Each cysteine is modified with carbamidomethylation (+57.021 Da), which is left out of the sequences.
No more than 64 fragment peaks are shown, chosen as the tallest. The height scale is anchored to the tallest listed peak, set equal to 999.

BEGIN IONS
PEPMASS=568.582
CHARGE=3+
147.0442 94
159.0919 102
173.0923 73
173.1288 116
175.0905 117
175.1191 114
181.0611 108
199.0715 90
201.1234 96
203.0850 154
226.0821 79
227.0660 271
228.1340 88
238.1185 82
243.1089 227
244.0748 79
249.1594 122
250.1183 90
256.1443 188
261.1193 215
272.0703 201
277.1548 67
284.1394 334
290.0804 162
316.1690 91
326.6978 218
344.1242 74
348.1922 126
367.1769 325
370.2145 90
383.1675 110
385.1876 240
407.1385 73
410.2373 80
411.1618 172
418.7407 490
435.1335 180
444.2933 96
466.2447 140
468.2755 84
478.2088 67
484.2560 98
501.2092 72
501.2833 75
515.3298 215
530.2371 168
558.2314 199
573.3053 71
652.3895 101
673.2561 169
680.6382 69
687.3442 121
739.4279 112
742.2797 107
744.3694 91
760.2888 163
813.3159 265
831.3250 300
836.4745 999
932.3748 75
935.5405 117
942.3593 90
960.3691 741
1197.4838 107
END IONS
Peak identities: imm W at 159.0919, y2-H2O at 243.1089, y2 at 261.1193, internal PWT-H2O at 367.1769, a4 at 383.1675, internal PWT at 385.1876, b4 at 411.1618, internal PWTV at 484.2560, internal DTHF at 501.2092, a5 at 530.2371, b5 at 558.2314, b6 at 673.2561, b7-H2O at 742.2797, y6 at 744.3694, b7 at 760.2888, b8-H2O at 813.3159, b8 at 831.3250, a9 at 932.3748, b9-H2O at 942.3593, b9 at 960.3691
Shortlist: {"GDTHFDSAEPWTVQN": "confident"}
Chemical formula: C74H102N20O27; Theoretical neutral mass: 1702.7223 Da; Share of listed intensity explained: 38%; Protein: Matrix metalloproteinase-14 (Mmp14, P53690); Residues: 211-225; Neutral mass: 1702.724 Da

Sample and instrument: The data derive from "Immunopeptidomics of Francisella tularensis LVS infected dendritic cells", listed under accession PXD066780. The samples were not digested with a protease. Acquisition instrument: Q Exactive.